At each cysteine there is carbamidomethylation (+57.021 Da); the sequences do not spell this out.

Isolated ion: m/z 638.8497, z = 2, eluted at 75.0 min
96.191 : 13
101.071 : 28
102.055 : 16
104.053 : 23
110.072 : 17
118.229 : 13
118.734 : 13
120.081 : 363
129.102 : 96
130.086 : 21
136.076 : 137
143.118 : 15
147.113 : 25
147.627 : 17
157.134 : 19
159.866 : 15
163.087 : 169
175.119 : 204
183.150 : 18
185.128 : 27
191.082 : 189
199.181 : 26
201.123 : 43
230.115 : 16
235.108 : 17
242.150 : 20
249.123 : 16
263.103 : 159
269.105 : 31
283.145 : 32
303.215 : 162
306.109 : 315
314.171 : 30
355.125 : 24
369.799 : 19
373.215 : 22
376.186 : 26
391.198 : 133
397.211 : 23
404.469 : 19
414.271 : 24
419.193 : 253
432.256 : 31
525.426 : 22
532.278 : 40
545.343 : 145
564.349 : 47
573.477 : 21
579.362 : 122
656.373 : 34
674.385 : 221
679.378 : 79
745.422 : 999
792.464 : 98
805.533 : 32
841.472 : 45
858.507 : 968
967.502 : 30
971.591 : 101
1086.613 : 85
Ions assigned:
y1 +R: 175.119
y2 +K: 303.215
y3 +E: 432.256
y4 +I: 545.343
y5 +E: 674.385
y6 +A: 745.422
y6++: 373.215
y7 +L: 858.507
y8 +I: 971.591
y9 +D: 1086.613
b1 +(+43.01)-F: 191.082
b2 +D: 306.109
b3 +I: 419.193
b4 +L: 532.278
y5-H2O: 656.373
y7-NH3: 841.472
a1: 163.087
a3: 391.198
int(LA-CO): 157.134
int(LA): 185.128
int(LAE): 314.171
imm E: 102.055
imm F: 120.081
Sequence: (+43.01)-FDILAEIEKR
Est. probability: 90%
Could also be: none found
Monoisotopic mass: 1275.6823 Da; Cleavages seen: 9 of 9; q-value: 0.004; Residues whose order the peaks leave open: none

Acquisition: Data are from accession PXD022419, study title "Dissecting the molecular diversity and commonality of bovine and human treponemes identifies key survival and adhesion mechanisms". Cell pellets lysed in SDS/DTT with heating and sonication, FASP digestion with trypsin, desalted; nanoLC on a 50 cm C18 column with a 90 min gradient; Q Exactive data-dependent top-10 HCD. Recorded for this sample: organism: Treponema phagedenis; material: cell pellet. The digesting enzyme was trypsin. The experiment used Q Exactive as its mass spectrometer.